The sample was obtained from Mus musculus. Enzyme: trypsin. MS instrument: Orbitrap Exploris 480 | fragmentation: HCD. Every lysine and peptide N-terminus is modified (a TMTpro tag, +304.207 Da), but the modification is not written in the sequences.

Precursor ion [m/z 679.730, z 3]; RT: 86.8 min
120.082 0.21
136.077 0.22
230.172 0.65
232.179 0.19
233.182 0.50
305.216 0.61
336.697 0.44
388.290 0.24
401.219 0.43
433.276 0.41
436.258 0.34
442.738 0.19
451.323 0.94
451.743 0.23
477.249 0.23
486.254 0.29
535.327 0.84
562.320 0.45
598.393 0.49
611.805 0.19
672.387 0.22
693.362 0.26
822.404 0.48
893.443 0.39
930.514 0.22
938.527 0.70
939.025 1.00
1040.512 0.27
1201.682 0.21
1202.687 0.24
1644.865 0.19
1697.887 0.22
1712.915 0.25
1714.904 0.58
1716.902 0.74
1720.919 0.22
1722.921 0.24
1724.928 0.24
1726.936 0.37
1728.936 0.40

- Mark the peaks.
  120.082 [imm(F)], 305.216 [intact tag], 433.276 [b1], 451.323 [y1], 562.320 [b2], 693.362 [b3], 822.404 [b4], 893.443 [b5], 1040.512 [b6]

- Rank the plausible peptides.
  * QEMEAFNKK: 0.99

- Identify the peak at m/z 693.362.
  The peak at m/z 693.362 is b3: the first 3 residues (QEM), charge 1+.

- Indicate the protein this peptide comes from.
  Spectrin beta chain (Sptbn2, Q68FG2), residues 2229 to 2237.

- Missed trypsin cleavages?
  The peptide has 1, after K8.